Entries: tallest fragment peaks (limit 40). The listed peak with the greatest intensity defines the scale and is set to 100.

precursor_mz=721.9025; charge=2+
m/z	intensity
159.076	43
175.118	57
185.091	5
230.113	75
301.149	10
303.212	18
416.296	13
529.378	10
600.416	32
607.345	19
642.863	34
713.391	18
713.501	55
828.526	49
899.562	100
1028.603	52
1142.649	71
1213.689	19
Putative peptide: SAAANEADLALIKR [confident]
Modified residues: none
Chemical formula: C61H107N19O21
Calculated mass: 1441.7889 Da
Matched intensity: 99%
Precursor neutral mass: 1441.790 Da
Peaks accounted for: 899.56: y8, 230.11: b3, 1142.65: y10, 175.12: y1, 713.50: y6, 1028.60: y9, 828.53: y7, 159.08: b2, 642.86: y12^2, 600.42: y5, 607.35: y11^2, 1213.69: y11, 303.21: y2, 713.39: precursor-NH3^2, 416.30: y3, 529.38: y4, 301.15: b4

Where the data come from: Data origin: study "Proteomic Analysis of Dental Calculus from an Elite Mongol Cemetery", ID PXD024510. Sample conditions: organism: Homo sapiens; material: dental calculus (archaeological); extract: SP3 protein extraction, trypsin digest. Proteins were proteolysed with trypsin. Spectra were acquired on Q Exactive.